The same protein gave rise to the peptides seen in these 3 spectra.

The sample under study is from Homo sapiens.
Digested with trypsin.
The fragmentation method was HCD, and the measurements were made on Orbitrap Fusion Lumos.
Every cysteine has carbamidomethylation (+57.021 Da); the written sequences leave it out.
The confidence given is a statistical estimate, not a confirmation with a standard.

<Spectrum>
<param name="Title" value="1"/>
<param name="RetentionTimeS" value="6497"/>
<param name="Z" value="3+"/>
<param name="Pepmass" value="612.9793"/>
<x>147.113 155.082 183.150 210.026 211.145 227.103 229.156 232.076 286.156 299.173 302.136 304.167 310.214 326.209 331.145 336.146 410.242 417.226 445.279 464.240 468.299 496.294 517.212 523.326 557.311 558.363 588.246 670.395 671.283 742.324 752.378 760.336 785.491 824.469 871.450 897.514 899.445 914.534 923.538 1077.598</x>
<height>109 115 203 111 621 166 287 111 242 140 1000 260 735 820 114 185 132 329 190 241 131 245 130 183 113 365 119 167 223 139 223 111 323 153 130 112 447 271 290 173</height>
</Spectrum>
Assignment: CAVDAATAYENILNAIK
Confidence: almost certain, 99%
Identified fragments:
| m/z | ion |
|---|---|
| 147.113 | y1+ |
| 232.076 | b2+ |
| 299.173 | int LNA |
| 331.145 | b3+ |
| 445.279 | y4+ |
| 517.212 | b5+ |
| 558.363 | y5+ |
| 588.246 | b6+ |
| 671.283 | b7-H2O+ |
| 742.324 | b8-H2O+ |
| 760.336 | b8+ |
| 785.491 | y7+ |
| 897.514 | y8-NH3+ |
| 914.534 | y8+ |
| 1077.598 | y9+ |

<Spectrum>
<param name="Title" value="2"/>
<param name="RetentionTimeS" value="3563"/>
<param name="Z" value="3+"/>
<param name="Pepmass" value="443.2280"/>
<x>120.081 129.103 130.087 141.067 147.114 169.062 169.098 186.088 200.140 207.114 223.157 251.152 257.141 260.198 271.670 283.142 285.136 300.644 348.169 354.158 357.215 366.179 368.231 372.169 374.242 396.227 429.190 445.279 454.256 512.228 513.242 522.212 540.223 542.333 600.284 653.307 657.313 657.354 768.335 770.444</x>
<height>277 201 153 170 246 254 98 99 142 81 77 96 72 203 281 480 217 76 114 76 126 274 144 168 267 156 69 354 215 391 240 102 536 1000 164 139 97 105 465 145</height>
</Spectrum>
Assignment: EGSFHLDPANLK
Confidence: almost certain, 99%
Identified fragments:
| m/z | ion |
|---|---|
| 120.081 | Imm-F |
| 129.103 | y1-H2O+ |
| 130.087 | y1-NH3+ |
| 147.114 | y1+ |
| 169.062 | b2-H2O+ |
| 169.098 | int PA |
| 186.088 | int AN |
| 223.157 | int HL-CO |
| 251.152 | int HL |
| 257.141 | int FH-CO |
| 260.198 | y2+ |
| 271.670 | y5++ |
| 283.142 | int PAN |
| 285.136 | int FH |
| 354.158 | int SFH-H2O |
| 357.215 | y3-NH3+ |
| 366.179 | int HLD |
| 372.169 | int SFH |
| 374.242 | y3+ |
| 396.227 | int PANL |
| 429.190 | int GSFH |
| 445.279 | y4+ |
| 454.256 | y8++ |
| 540.223 | b5-H2O+ |
| 542.333 | y5+ |
| 653.307 | b6-H2O+ |
| 657.354 | y6+ |
| 768.335 | b7-H2O+ |
| 770.444 | y7+ |

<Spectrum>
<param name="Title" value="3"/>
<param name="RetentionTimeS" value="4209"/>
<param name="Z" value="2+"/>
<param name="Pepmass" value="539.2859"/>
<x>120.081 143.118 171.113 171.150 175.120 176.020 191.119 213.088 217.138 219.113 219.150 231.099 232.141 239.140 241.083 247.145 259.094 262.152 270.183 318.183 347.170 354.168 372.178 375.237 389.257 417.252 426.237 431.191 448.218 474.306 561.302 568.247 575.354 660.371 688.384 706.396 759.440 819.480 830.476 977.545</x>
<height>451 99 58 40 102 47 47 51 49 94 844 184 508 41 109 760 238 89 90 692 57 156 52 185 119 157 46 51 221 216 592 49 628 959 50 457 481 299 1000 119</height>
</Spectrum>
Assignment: EELMTVLSR
Confidence: almost certain, 99%
Identified fragments:
| m/z | ion |
|---|---|
| 175.120 | y1+ |
| 231.099 | a2+ |
| 241.083 | b2-H2O+ |
| 259.094 | b2+ |
| 262.152 | y2+ |
| 354.168 | b3-H2O+ |
| 372.178 | b3+ |
| 375.237 | y3+ |
| 474.306 | y4+ |
| 575.354 | y5+ |
| 688.384 | y6-H2O+ |
| 706.396 | y6+ |
| 819.480 | y7+ |
Probable second peptide in the scan: VFAVVITDGR (2+, m/z 538.81): y2+ 232.141, b2+ 247.145, b3+ 318.183, y3+ 347.170, b4+ 417.252, y4+ 448.218, y5+ 561.302, y6+ 660.371, y7+ 759.440, y8+ 830.476, y9+ 977.545

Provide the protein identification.
Laminin subunit alpha-3 (LAMA3, Q16787).